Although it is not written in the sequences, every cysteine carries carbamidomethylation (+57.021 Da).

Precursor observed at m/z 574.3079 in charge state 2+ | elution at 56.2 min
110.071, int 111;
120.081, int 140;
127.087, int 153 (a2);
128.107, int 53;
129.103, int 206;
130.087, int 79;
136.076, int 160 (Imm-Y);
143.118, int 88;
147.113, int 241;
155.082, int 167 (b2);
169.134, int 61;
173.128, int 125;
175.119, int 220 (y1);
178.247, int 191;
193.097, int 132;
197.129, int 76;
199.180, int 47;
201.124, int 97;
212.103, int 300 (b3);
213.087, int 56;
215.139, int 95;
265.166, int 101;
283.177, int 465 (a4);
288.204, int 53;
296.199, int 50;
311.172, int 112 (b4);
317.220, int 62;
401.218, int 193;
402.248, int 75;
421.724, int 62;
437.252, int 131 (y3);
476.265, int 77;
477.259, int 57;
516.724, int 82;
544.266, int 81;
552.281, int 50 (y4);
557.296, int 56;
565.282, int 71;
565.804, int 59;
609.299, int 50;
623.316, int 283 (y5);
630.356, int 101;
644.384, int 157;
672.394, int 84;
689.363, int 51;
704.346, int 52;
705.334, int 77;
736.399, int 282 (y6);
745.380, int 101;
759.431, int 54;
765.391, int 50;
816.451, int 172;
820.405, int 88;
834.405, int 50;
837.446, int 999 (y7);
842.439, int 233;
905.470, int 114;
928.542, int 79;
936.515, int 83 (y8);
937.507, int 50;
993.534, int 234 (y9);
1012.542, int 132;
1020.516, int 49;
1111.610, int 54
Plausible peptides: {"GPGVTIADVYR": "99%"}
Chemical formula: C51H82N14O16 | Calculated mass: 1146.6033 Da | Error: -1.8 ppm | Intensity explained: 44% | Measured neutral mass: 1146.601 Da

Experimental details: The origin of the sample is Moorella thermoacetica ATCC 39073. Conditions of this sample: strain: ATCC 39073. The digest was prepared with trypsin. Acquisition details: instrument Orbitrap Fusion Lumos, fragmentation HCD.